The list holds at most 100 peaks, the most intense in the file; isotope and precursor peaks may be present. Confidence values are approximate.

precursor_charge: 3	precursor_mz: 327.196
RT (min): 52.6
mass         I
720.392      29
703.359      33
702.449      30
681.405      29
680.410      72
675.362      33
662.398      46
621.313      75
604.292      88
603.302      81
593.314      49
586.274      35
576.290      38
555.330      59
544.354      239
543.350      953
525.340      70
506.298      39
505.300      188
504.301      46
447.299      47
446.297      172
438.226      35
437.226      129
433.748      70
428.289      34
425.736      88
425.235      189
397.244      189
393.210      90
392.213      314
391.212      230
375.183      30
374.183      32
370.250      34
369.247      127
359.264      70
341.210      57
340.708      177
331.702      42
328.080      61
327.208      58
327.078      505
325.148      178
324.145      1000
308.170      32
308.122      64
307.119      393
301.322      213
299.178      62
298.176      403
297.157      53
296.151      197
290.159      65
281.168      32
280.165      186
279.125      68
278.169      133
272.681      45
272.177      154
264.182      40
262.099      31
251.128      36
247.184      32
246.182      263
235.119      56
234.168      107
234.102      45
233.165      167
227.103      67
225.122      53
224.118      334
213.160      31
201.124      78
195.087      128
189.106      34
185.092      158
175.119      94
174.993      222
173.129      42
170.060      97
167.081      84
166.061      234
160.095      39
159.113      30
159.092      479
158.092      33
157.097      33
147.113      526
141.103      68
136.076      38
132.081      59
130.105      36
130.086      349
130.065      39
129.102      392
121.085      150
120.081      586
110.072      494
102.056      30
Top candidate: WLHPSLVK (prob. 0.40) or WLHSPLVK (prob. 0.30) or anything else (prob. 0.30)
Precursor neutral mass: 978.566 Da
Identified fragments for the first candidate:
110.072  imm(H)
129.102  y1-18
130.086  y1-17
130.105  y1-18 iso1
147.113  y1
159.092  imm(W)
160.095  imm(W) iso1
246.182  y2
247.184  y2 iso1
272.177  y5^2
272.681  y5^2 iso1
280.165  int. PSL-18
281.168  int. PSL-18 iso1
298.176  int. PSL
299.178  int. PSL iso1
331.702  y6-18^2
340.708  y6^2
341.210  y6^2 iso1
359.264  y3
397.244  y7^2
428.289  y4-18
437.226  b3
438.226  b3 iso1
446.297  y4
447.299  y4 iso1
525.340  y5-18
543.350  y5
544.354  y5 iso1
603.302  b5-18
621.313  b5
662.398  y6-18
680.410  y6

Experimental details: The biological source of the sample is Mus musculus. Experimental condition: strain: C57BL/10J; extract: SDS lysate, MED FASP LysC and trypsin digest. The protease used was trypsin. The mass spectrometer used was Q Exactive HF, with HCD as the fragmentation method.